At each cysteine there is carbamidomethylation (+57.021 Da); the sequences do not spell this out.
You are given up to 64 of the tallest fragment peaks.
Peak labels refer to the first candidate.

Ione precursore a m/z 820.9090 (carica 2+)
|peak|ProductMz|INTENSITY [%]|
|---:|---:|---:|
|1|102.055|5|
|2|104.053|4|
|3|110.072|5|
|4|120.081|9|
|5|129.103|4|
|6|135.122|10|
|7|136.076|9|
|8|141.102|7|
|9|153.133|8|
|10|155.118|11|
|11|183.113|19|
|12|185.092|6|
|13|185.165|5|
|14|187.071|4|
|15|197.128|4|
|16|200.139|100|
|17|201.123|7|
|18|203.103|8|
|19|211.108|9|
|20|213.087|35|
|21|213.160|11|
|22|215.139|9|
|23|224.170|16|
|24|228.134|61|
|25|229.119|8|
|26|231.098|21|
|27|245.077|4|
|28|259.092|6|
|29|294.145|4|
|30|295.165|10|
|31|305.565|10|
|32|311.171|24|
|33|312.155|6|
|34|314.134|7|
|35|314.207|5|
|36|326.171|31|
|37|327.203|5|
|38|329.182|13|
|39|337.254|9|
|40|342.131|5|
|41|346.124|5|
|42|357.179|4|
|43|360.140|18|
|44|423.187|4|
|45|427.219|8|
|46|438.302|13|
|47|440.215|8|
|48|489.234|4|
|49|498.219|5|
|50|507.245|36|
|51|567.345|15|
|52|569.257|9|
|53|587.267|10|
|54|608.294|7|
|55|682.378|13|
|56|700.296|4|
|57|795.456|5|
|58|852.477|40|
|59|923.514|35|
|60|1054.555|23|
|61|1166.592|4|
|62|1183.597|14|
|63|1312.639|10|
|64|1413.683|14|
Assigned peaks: 153.133 y1 +K[+6.0201]; 224.170 y2 +A; 337.254 y3 +I; 438.302 y4 +T; 567.345 y5 +E; 682.378 y6 +D; 795.456 y7 +L; 852.477 y8 +G; 923.514 y9 +A; 1054.555 y10 +M; 1183.597 y11 +E; 1312.639 y12 +E; 1413.683 y13 +T; 228.134 b2 +NL; 329.182 b3 +T; 587.267 b5 +EE; 135.122 y1-18; 211.108 b2-17; 311.171 b3-18; 312.155 b3-17; 440.215 b4-18; 569.257 b5-18; 700.296 b6-18; 200.139 a2; 197.128 int LT-18; 201.123 int LD-28; 203.103 int TE-28; 213.087 int TE-18; 215.139 int LT; 229.119 int LD; 231.098 int TE; 245.077 int DE; 259.092 int EE; 342.131 int TEE-18; 346.124 int DET; 357.179 int AGLD; 360.140 int TEE; 102.055 imm(E); 104.053 imm(M)
Peptide: NLTEEMAGLDETIAK[+6.0201] (firm)
Modifications: a heavy SILAC label on K15; Molecular formula: C62[13C]6H115N17O27S; Share of listed intensity explained: 73%; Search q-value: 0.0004; Stretches of unproven order: N1-L2

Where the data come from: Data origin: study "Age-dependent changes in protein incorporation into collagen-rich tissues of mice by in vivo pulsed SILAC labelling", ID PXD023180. The sample analysed here came from Mus musculus. The sample: treatment: pulsed SILAC heavy lysine diet. Proteolysis was carried out with trypsin. Method used for fragmentation: HCD.